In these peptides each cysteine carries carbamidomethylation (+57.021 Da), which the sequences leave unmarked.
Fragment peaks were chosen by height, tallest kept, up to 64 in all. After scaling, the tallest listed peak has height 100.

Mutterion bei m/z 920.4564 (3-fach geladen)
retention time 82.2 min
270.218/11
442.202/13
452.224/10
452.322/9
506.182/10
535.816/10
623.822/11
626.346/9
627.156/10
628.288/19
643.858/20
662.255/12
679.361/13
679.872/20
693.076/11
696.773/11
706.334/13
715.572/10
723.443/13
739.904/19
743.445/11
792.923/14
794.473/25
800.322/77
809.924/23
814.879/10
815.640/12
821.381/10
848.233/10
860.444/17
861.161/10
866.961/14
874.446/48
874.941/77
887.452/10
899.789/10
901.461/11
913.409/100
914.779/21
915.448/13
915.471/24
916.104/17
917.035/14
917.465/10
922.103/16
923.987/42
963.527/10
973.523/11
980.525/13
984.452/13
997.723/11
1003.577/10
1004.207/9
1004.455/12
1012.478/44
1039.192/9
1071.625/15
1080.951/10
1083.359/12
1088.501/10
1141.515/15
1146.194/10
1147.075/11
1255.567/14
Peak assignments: 452.322 b4; 535.816 b10++; 628.288 y10++; 643.858 b12++; 679.361 b13++; 723.443 b7; 794.473 b8; 800.322 y6; 809.924 b15++; 874.446 b16++; 874.941 b16++ 13C; 913.409 y7; 914.779 precursor-NH3+++; 915.471 b17-NH3++; 923.987 b17++; 980.525 b18++; 1012.478 y8; 1141.515 y9; 1255.567 y10
Candidate sequences:
1. LLKPAEAALYTDAFNEVIDDFM(ox)TR [highly likely]
Mods: oxidation on M22 | Bonds covered: 11 of 23 | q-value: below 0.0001 | Taxon: Homo sapiens | Measured neutral mass: 2758.347 Da

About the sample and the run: The biological source of the sample is Homo sapiens. Sample details: material: esophagogastric junction tissue. Cleavage enzyme: trypsin. The data come from autoflex.